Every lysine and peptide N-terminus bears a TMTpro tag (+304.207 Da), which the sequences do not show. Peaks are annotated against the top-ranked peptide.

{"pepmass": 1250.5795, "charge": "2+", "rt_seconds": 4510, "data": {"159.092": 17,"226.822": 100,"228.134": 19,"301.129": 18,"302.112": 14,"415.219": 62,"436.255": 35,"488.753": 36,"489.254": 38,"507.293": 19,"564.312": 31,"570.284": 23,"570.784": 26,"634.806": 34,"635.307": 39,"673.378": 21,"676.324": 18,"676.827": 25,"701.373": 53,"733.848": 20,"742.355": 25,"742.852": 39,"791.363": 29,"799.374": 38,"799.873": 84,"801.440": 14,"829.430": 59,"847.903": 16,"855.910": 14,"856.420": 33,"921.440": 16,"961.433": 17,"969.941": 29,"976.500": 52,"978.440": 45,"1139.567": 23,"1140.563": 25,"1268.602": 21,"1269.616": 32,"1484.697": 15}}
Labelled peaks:
436.255  b(1)
507.293  b(2)
564.312  b(3)
701.373  b(4)
829.430  b(5)
976.500  b(6)
1139.567  b(7)
1268.602  b(8)
742.355  b(10)++
799.374  b(11)++
855.910  b(12)++
228.134  y(2)-H2O
676.324  b(9)-H2O++
676.827  b(9)-NH3++
733.848  b(10)-NH3++
673.378  a(4)
801.440  a(5)
159.092  imm(W)
742.852  b(10)++ isotope
1140.563  b(7) isotope
1269.616  b(8) isotope
Peptide matches:
1. MAGHQFYETNNIEDWNLN, 99%
Modifications: only the fixed ones
Elemental formula: C104[13C]7H159N27[15N]2O35S
Share of listed intensity explained: 47%
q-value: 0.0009
Source protein: ABC transporter, substrate binding protein (appA, Q6ML31)
Organism: Bdellovibrio bacteriovorus
Precursor neutral mass: 2499.144 Da

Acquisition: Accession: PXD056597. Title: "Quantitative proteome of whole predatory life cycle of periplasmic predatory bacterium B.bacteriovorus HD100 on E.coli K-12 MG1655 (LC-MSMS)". Sample organism: Bdellovibrio bacteriovorus HD100. Experimental condition: strain: HD100 and K-12 MG1655; material: cell pellet; genotype: wild type; medium: Ca/HEPES buffer. For digestion, trypsin was used. Measurements were performed with Orbitrap Fusion Lumos as the instrument.